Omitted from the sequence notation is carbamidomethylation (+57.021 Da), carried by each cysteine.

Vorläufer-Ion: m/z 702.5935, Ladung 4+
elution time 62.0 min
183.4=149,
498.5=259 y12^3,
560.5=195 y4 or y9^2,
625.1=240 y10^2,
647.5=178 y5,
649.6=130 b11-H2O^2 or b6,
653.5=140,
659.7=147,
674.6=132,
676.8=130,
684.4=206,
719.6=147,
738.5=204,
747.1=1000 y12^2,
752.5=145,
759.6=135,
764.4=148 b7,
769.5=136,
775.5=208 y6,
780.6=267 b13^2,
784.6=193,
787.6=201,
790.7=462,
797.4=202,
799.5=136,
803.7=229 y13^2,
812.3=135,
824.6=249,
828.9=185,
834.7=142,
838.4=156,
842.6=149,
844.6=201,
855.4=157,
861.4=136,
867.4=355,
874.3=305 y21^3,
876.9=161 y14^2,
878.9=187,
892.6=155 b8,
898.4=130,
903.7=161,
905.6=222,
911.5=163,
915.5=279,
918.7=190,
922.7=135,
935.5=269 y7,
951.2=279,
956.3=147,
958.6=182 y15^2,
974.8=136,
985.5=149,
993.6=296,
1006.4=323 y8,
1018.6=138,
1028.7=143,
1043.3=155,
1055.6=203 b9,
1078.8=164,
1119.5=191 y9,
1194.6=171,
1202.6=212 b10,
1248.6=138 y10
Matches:
#1 TSFIEADKYFLPFELACQSKCPR (very strong, 99%)
Formula: C127H191N31O37S2
Precursor mass error: -0.3 ppm
Backbone bonds with an ion: 12 of 22
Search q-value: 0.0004
Source protein: Brefeldin A-inhibited guanine nucleotide-exchange protein 1 (ARFGEF1, A0A6J0V5C3)
Organism: Pogona vitticeps
Order not shown by the fragments: T1-S2, F3-D7, P12-F13, S19-R23

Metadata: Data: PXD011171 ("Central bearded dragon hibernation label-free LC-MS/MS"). Derived from Pogona vitticeps. The proteins were cleaved with trypsin. The spectra were recorded on Orbitrap Fusion Lumos. Fragments were measured at unit resolution, so match them within 0.5 m/z.